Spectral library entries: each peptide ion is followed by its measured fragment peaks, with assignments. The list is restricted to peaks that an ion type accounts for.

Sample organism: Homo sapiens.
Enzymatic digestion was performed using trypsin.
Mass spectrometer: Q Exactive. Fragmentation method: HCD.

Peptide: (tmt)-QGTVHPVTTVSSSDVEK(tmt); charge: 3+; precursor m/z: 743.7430
{615.366, 1000} b4
{752.424, 913} b5
{376.716, 518} b5++
{516.297, 510} b3
{980.510, 497} y7
{230.170, 374} intact tag
{376.276, 350} y1
{169.133, 337} int. PV-CO
{604.386, 291} y3
{893.475, 240} y6
{724.431, 239} a5
{505.318, 211} y2
{806.444, 161} y5
{474.777, 157} b7++
{587.370, 139} a4
{197.129, 138} int. PV
{1281.670, 134} y10
{1079.574, 134} y8
{425.243, 74} b6++
{280.165, 74} int. PVT-H2O
{719.414, 69} y4
{298.177, 60} int. PVT
{597.357, 55} b4-H2O
{788.434, 52} y5-H2O
{1180.621, 50} y9
P(correct): 0.99

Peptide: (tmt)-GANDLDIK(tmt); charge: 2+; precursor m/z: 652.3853
{815.410, 1000} b6
{489.360, 845} y2
{230.170, 840} intact tag
{587.299, 702} b4
{376.276, 427} y1
{717.469, 240} y4
{287.192, 164} b1
{700.384, 142} b5
{330.234, 130} a2
{928.491, 128} b7
{472.272, 126} b3
{358.229, 122} b2
{604.387, 118} y3
{444.275, 59} a3
{259.197, 57} a1
{832.497, 49} y5
{798.382, 48} b6-NH3
{643.877, 47} precursor-NH3++
{672.388, 21} a5
{900.504, 21} a7
P(correct): 0.99

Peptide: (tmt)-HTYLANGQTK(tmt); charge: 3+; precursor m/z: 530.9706
{477.323, 1000} y2
{230.170, 989} intact tag
{631.340, 816} b3
{468.277, 782} b2
{376.276, 715} y1
{136.076, 640} imm Y
{367.229, 471} b1
{744.425, 341} b4
{316.174, 283} b3++
{450.268, 274} b2-H2O
{662.402, 238} y4
{815.460, 179} b5
{234.642, 179} b2++
{372.715, 176} b4++
{613.327, 162} b3-H2O
{307.169, 154} b3-H2O++
{603.344, 153} a3
{172.072, 146} int. NG
{588.357, 132} y3-NH3
{830.457, 111} y6-NH3
{243.108, 111} int. ANG
{339.234, 110} a1
{776.446, 110} y5
{716.428, 95} a4
{605.382, 88} y3
{294.189, 87} y3-H2O++
{225.636, 75} b2-H2O++
{440.282, 50} a2
{184.118, 50} b1++
{759.423, 49} y5-NH3
{645.376, 48} y4-NH3
P(correct): 0.99

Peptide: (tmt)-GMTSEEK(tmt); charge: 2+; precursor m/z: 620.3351
{230.170, 1000} intact tag
{376.276, 322} y1
{505.318, 263} y2
{735.354, 249} b5
{287.192, 227} b1
{864.397, 192} b6
{519.281, 186} b3
{721.394, 167} y4
{418.233, 159} b2
{707.360, 154} a5
{822.439, 151} y5
{611.329, 143} precursor-H2O++
{390.237, 124} a2
{606.311, 78} b4
{836.402, 76} a6
{953.480, 51} y6
{491.285, 46} a3
{634.360, 41} y3
{259.195, 32} a1
P(correct): 0.99

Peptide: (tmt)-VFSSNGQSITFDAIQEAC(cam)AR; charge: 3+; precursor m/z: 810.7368
{734.327, 1000} y6
{918.449, 956} y8
{230.171, 877} intact tag
{1281.593, 845} y11
{563.341, 844} b3
{1018.518, 829} b8-H2O
{949.496, 824} b7
{476.309, 820} b2
{764.417, 811} b5
{477.225, 810} y4
{1033.477, 729} y9
{329.239, 706} b1
{1036.529, 696} b8
{650.374, 668} b4
{821.438, 606} b6
{1180.545, 583} y10
{120.081, 582} imm F
{175.119, 566} y1
{847.411, 558} y7
{606.268, 546} y5
{221.129, 408} int. TF-CO
{406.188, 372} y3
{364.151, 361} int. TFD
{263.103, 274} int. FD
{632.362, 272} b4-H2O
{301.245, 259} a1
{246.157, 247} y2
{921.501, 245} a7
{717.300, 228} y6-NH3
{249.124, 219} int. TF
{389.161, 205} y3-NH3
P(correct): 0.99